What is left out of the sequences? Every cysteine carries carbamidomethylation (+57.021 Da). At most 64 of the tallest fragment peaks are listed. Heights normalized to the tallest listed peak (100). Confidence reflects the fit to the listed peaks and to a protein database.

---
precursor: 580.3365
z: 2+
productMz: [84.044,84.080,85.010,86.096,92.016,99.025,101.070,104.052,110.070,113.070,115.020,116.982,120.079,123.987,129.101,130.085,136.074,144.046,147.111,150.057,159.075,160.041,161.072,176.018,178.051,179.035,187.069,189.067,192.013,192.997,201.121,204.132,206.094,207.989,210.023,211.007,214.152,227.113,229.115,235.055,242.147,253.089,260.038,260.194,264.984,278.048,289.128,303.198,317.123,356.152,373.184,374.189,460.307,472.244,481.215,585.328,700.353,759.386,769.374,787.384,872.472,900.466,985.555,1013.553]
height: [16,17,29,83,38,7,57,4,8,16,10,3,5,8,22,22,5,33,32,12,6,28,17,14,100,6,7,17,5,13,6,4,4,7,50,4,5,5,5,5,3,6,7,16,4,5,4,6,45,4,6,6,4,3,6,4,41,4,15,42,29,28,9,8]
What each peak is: 147.111 = y1 +K; 260.194 = y2 +I; 460.307 = y4 +SI; 472.244 = b4; 585.328 = b5 +I; 700.353 = b6 +D; 787.384 = b7 +S; 900.466 = b8 +I; 1013.553 = b9 +I; 129.101 = y1-H2O; 130.085 = y1-NH3; 227.113 = b2-NH3; 356.152 = b3-NH3; 769.374 = b7-H2O; 759.386 = a7; 872.472 = a8; 985.555 = a9; 84.044 = imm E-H2O; 84.080 = imm K-NH3; 86.096 = imm L/I
Best match: SREVIDSIIK (prob. 99%)
Calculated monoisotopic mass: 1158.6608 Da
Precursor error: -2.1 ppm
Bond coverage: 6 of 9
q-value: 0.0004
Protein's organism: Homo sapiens
Precursor neutral mass: 1158.658 Da

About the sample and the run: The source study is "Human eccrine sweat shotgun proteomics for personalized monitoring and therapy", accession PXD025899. The material is from Homo sapiens. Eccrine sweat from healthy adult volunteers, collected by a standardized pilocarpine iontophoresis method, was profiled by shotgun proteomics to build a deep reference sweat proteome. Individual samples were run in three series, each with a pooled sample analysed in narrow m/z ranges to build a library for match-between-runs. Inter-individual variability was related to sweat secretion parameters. Experimental condition: material: eccrine sweat; clinical group: healthy. Peptides were generated by digestion with trypsin. The peptides were measured on Q Exactive Plus. Charge deconvolution was applied to those fragments whose charge was readable.